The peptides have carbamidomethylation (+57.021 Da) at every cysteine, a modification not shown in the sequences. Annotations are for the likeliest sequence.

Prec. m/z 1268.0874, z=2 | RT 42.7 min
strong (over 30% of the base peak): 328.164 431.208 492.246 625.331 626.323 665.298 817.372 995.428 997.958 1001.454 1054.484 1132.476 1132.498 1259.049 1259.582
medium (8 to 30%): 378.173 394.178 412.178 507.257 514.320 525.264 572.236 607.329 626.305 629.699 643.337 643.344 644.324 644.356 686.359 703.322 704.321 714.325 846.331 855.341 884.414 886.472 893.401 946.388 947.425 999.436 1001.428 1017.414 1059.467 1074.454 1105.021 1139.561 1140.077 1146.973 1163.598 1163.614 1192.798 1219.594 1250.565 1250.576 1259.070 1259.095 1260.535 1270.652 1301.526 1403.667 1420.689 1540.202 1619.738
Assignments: 328.164 (b3), 412.178 (b4-NH3), 492.246 (int(VQTY)), 525.264 (b5-NH3), 625.331 (b6-H2O), 626.323 (b6-NH3), 643.344 (b6), 703.322 (y6), 817.372 (y7), 1001.454 (y9), 1132.498 (y10), 1139.561 (b11), 1259.070 (parent-H2O 2+), 1259.582 (parent-NH3 2+), 1403.667 (b13)
Peptide call: QQATLTPGDVQTYMPSNPDETNK - probable
Modified residues: none; Calculated mass: 2534.1595 Da; Share of listed intensity explained: 34%; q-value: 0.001; Source protein: Vitamin B12 import ATP-binding protein BtuD (NEF87_001750, A0ABY6HPL8); Position in protein: 239-261; Measured neutral mass: 2534.160 Da; Stretches of unproven order: Q1-A3, T4-T6, P7-Q11, T12-Y13, P15-S16, P18-K23

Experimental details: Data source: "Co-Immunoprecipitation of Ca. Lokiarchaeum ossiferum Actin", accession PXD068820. Sample from Candidatus Lokiarchaeum ossiferum. Recorded for this sample: material: formaldehyde-crosslinked cell lysate; treatment: IgG beads (control); extract: immunoprecipitation, on-bead digest. Protease: trypsin. Instrument of acquisition: timsTOF HT.